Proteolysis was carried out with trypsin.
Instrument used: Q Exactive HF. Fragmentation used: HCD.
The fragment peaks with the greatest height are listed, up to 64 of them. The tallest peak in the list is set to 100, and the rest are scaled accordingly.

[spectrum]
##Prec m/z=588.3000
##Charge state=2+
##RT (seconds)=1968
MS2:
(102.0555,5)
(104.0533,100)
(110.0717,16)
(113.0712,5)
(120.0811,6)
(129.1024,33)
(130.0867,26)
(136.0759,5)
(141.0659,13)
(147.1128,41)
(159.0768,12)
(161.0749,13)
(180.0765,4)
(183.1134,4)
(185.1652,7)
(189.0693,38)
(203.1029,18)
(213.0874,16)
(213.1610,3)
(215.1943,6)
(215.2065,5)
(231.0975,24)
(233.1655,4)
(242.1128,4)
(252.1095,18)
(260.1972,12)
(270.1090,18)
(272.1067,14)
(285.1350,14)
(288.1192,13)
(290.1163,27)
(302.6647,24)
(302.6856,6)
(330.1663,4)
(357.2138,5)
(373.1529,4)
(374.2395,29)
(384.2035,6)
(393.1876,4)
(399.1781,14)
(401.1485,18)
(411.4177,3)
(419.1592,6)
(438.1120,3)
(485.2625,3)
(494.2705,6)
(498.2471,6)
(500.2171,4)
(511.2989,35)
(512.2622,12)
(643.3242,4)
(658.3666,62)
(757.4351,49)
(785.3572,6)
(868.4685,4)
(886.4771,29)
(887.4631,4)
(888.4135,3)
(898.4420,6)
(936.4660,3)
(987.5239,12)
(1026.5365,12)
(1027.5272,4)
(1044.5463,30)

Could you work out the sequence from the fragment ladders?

A precursor at m/z 588.3000 with charge 2+ means a neutral mass of 1174.585 Da.

We read the y series from the C-terminus, starting from water plus a proton (19.018):
y1 147.1128: +128.0950 = K
y2 260.1972: +113.0844 = L/I
y3 374.2395: +114.0423 = N
y4 511.2989: +137.0594 = H
y5 658.3666: +147.0677 = F
y6 757.4351: +99.0685 = V
y7 886.4771: +129.0420 = E
y8 987.5239: +101.0468 = T
y9 1044.5463: +57.0224 = G
From the last y ion to the whole peptide (MH+): 131.05 = M

b ladder as read from the N-terminus, with a proton (1.007) as the base:
b2 189.0693: +188.0620 = a gap (could be G + M, or S + T, in either order)
b3 290.1163: +101.0470 = T
b4 419.1592: +129.0429 = E

The matched peptide is MGTEVFHNLK, calculated mass 1174.580 Da. The masses do not tell L from I, so that choice is not read from the ladders.

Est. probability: 0.99
Annotation: 104.05: M immonium, 658.37: y5, 757.44: y6, 147.11: y1, 189.07: b2, 511.30: y4, 129.10: y1-H2O, 1044.55: y9, 374.24: y3, 886.48: y7, 290.12: b3, 130.09: y1-NH3, 231.10: internal TE, 252.11: internal HN, 270.11: internal GTE-H2O, 203.10: internal TE-CO, 401.15: b4-H2O, 110.07: H immonium, 213.09: internal TE-H2O, 285.14: internal FH, 272.11: b3-H2O, 399.18: internal FHN, 288.12: internal GTE, 161.07: a2, 141.07: internal GT-H2O, 512.26: internal FHNL, 987.52: y8, 260.20: y2, 159.08: internal GT, 1026.54: y9-H2O, 120.08: F immonium, 384.20: internal VFH, 494.27: y8^2+, 419.16: b4, 498.25: internal VFHN, 102.06: E immonium, 357.21: y3-NH3, 330.17: internal TEV, 868.47: y7-H2O, 1027.53: y9-NH3, 500.22: b5-H2O, 485.26: y8-H2O^2+